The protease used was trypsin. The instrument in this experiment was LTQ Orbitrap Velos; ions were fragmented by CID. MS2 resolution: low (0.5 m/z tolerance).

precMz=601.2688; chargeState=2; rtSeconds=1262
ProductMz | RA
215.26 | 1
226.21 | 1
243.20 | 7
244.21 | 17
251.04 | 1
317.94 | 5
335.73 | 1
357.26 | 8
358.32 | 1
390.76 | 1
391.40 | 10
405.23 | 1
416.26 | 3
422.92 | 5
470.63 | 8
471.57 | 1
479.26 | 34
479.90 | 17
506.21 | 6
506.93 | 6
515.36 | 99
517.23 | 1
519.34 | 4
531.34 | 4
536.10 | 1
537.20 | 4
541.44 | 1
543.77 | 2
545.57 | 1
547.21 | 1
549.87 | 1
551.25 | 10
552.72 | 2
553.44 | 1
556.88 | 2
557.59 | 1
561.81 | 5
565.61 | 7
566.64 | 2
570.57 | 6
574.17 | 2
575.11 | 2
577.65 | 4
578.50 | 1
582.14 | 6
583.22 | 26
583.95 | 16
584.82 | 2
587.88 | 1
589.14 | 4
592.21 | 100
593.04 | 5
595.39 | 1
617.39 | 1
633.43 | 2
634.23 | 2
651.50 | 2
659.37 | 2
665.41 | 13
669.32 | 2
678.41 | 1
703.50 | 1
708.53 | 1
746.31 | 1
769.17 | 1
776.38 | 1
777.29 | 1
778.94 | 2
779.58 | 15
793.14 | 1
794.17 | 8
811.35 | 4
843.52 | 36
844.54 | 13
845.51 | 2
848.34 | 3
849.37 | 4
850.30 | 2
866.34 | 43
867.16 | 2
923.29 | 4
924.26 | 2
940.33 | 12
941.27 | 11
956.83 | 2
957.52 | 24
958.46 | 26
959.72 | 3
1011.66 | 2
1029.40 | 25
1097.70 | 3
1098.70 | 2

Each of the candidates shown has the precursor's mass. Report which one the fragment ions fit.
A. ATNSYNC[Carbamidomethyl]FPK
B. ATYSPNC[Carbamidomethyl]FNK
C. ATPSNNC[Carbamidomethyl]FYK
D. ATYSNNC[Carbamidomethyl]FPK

Option D: ATYSNNC[Carbamidomethyl]FPK. Matches (b and y ions) = 11 for A, 10 for B, 9 for C and 15 for D.

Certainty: 99%
Fragment ions:
592.21  prec-H2O^2
515.36  y8^2
866.34  y7
958.46  b8
1029.40  y8
244.21  y2
779.58  y6
665.41  y5
940.33  b8-H2O
391.40  y3
551.25  y4
811.35  b7
519.34  b5-H2O
849.37  y7-NH3
537.20  b5
848.34  y7-H2O
634.23  b6-NH3
633.43  b6-H2O
850.30  y7-NH3 iso1
867.16  y7 iso1